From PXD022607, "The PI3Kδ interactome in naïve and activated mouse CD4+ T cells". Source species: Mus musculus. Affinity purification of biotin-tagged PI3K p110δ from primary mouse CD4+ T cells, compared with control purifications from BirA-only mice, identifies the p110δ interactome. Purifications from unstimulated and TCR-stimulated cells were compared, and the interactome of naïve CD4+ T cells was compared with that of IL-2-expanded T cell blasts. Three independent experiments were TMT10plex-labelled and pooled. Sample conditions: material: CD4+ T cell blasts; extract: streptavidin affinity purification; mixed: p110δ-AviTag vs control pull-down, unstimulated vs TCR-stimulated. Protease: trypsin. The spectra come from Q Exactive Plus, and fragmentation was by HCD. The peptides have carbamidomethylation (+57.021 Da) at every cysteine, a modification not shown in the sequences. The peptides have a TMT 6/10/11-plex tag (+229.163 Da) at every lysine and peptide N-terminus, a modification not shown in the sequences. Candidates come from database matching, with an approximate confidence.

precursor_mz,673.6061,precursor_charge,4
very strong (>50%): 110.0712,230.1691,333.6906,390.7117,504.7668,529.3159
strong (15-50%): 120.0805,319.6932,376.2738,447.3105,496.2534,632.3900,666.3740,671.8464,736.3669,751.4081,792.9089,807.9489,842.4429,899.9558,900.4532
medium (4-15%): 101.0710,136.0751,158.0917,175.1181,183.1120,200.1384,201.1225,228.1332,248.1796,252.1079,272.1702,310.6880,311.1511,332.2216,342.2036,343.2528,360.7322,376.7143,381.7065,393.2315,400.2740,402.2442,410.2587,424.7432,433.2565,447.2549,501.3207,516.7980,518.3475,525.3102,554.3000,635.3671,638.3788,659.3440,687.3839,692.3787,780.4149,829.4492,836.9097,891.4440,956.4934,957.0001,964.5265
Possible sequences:
1. LGEHNIDVLEGNEQFINAAK + a sodium ion in place of a proton (+21.982 Da) (site open), probability 90%
From protein: Trypsin (P00761)
Residues: 58-77
Organism: Sus scrofa
Measured neutral mass: 2690.395 Da
Fragment ions: 101.0710: imm Q; 110.0712: imm H; 120.0805: imm F; 200.1384: NI-CO internal; 228.1332: NI internal; 230.1691: whole tag; 252.1079: HN internal; 333.6906: b4(2+); 343.2528: b1; 376.2738: y1; 381.7065: b5-H2O(2+); 390.7117: b5(2+); 400.2740: b2; 447.2549: b6(2+); 447.3105: y2; 496.2534: b7-NH3(2+); 501.3207: a3; 504.7668: b7(2+); 518.3475: y3; 529.3159: b3; 554.3000: b8(2+); 632.3900: y4; 638.3788: a4; 666.3740: b4; 736.3669: y11(2+); 780.4149: b5; 792.9089: y12(2+); 842.4429: y13(2+); 899.9558: y14(2+); 900.4532: y14(2+)+i; 956.4934: y15(2+); 957.0001: y15(2+)+i